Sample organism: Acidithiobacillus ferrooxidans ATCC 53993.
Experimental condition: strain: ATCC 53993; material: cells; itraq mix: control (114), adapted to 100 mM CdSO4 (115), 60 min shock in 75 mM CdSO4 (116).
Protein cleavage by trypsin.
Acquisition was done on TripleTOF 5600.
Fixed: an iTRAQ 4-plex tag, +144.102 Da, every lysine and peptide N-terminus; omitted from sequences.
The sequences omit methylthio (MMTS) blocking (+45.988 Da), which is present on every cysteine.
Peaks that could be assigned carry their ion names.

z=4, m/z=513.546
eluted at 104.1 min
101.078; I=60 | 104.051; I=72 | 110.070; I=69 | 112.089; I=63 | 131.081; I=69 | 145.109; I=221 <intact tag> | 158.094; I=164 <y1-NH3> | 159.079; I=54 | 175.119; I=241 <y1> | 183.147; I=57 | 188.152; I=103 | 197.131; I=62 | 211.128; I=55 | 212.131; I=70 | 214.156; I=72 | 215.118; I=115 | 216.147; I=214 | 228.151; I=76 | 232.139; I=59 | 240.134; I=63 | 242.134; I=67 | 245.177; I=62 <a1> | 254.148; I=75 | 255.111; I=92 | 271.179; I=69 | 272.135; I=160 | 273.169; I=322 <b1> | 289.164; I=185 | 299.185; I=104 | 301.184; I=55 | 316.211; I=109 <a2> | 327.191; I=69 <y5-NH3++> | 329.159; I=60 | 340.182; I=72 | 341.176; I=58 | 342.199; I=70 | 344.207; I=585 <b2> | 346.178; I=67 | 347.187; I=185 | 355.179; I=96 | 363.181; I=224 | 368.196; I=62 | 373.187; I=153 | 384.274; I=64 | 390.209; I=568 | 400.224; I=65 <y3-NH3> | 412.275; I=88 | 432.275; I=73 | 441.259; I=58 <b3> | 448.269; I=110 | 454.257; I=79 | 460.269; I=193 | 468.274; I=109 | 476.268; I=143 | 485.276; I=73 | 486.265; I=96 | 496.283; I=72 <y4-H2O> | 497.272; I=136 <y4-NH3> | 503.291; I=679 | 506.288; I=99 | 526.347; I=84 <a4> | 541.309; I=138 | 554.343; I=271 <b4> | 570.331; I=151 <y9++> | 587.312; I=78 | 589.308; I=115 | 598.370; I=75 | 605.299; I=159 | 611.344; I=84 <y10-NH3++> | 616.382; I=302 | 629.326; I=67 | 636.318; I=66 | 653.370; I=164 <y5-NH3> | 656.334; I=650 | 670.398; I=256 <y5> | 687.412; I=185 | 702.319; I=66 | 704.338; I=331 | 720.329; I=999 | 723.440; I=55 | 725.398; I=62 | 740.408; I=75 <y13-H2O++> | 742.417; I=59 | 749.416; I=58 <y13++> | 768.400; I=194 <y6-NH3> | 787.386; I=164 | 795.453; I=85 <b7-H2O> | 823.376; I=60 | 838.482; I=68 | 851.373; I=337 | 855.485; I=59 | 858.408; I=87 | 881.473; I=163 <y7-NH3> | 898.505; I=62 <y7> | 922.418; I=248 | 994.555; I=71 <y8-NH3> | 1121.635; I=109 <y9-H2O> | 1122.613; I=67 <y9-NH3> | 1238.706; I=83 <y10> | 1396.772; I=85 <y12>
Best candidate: QAPLTGTVQIIDRPLER - 99%
Elemental formula: C87[13C]3H155N26[15N]O27 | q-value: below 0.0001 | Protein match: Pyruvate kinase (pyk, A0A2W1K120) | Position in protein: 336-352 | Organism: Acidithiobacillus ferrooxidans | Observed mass: 2050.155 Da | Order not shown by the fragments: G6-T7, Q9-I10, I11-D12, R13-E16